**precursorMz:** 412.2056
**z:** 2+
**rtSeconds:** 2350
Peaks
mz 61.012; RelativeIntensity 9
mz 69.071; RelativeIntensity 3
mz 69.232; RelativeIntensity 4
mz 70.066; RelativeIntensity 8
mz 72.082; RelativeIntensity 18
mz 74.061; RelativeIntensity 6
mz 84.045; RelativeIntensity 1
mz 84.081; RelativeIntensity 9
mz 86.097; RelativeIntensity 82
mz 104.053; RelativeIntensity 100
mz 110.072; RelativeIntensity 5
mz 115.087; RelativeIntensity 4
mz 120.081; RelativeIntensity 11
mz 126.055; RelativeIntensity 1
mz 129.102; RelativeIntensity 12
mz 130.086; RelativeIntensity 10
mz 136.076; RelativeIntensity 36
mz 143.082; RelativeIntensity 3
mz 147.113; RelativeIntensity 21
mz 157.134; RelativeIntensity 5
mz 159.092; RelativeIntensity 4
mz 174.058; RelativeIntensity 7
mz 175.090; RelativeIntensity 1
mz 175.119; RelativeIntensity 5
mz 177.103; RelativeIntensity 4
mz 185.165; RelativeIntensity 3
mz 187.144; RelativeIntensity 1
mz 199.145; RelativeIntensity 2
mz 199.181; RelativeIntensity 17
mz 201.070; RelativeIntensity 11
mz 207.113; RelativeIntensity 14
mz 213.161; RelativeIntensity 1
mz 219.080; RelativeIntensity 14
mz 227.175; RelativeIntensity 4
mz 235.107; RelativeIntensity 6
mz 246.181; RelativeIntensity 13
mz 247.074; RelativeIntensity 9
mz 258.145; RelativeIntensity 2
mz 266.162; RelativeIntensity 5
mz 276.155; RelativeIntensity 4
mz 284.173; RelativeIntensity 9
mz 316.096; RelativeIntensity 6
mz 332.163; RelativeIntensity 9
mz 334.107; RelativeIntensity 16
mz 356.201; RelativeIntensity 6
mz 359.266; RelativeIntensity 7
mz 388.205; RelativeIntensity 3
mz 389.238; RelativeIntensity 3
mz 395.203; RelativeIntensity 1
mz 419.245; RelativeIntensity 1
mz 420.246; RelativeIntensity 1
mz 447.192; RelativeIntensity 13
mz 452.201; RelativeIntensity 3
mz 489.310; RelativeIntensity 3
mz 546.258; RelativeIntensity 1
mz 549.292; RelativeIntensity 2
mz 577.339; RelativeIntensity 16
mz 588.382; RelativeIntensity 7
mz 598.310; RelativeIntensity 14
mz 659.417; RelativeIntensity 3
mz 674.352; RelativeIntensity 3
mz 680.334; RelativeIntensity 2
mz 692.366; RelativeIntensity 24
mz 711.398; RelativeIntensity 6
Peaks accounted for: y1 147.113; y2 246.181; y3 359.266; y5 577.339; y6 692.366; b2 247.074; b3 334.107; y1-H2O 129.102; y1-NH3 130.086; y6-H2O 674.352; b3-H2O 316.096; a2 219.080; LV-CO internal 185.165; LV internal 213.161; SML internal 332.163; DSML internal 447.192; imm. V 72.082; imm. K-NH3 84.081; imm. L/I 86.097; imm. M 104.053
Peptide: MDSMLVK (prob. 0.99)
Precursor error: -1.6 ppm; Bond coverage: 6 of 6; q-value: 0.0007; Measured neutral mass: 822.397 Da; Order not shown by the fragments: none

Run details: Species of origin: Methylocystis hydrogenophila. Recorded for this sample: strain: SC2; material: cells. Protease used: trypsin. The experiment used Q Exactive as its mass spectrometer.